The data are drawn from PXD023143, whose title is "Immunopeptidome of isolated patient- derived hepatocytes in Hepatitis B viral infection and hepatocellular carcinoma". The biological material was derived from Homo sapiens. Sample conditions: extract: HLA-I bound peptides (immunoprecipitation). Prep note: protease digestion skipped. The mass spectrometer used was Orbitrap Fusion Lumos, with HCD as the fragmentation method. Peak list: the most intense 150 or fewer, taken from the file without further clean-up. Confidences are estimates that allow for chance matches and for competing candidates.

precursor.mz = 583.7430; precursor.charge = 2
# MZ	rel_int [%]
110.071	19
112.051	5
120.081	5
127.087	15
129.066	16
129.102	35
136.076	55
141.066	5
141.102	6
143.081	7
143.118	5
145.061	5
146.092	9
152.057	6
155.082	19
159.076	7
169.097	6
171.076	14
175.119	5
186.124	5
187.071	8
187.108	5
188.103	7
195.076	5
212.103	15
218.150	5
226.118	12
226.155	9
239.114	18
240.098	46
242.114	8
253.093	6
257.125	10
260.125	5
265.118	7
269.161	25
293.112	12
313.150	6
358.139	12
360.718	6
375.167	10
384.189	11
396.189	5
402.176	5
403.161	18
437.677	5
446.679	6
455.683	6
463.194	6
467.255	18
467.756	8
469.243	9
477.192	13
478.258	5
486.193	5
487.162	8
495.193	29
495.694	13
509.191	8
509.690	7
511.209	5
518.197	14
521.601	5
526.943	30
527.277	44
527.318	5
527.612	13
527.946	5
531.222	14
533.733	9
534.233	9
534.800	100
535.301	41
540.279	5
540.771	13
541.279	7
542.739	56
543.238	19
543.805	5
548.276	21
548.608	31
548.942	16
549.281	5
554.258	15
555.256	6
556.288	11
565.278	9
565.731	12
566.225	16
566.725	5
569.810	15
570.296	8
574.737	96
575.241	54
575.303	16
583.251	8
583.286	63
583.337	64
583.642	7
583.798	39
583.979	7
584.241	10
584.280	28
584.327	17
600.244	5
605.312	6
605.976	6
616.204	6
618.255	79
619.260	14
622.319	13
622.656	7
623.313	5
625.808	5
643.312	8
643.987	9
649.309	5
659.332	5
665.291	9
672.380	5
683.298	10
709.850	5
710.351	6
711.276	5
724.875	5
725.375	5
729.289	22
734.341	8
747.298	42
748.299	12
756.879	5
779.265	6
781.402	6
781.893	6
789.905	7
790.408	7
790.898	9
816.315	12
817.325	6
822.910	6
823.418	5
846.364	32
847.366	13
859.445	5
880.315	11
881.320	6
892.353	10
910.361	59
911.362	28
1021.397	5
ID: QQYESM[+15.9949]DHI
How sure: 99%
PTMs: oxidation on M6 | Explained intensity: 36% | Bond coverage: 7 of 8 | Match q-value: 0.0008 | Taxon: Homo sapiens | Observed mass: 1165.471 Da
Explained peaks:
imm. H	110.071
imm. Y	136.076
b2-H2O	239.114
b2-NH3	240.098
b2	257.125
y2	269.161
y3	384.189
b3-H2O	402.176
b3-NH3	403.161
y7-H2O²⁺	446.679
y7²⁺	455.683
int SM[+15.9949]DH	487.162
b8-H2O²⁺	509.191
b8-H2O²⁺ iso1	509.690
b8²⁺	518.197
y4	531.222
y5-CH4SO	554.258
y5-CH4SO iso1	555.256
precursor-H2O²⁺	574.737
precursor-H2O²⁺ iso1	575.241
y5-H2O	600.244
y5	618.255
y5 iso1	619.260
y6-CH4SO	683.298
y6-H2O	729.289
y6	747.298
y6 iso1	748.299
y7-CH4SO	846.364
y7-CH4SO iso1	847.366
b7-H2O	880.315
b7-H2O iso1	881.320
y7-H2O	892.353
y7	910.361
y7 iso1	911.362
y8-NH3	1021.397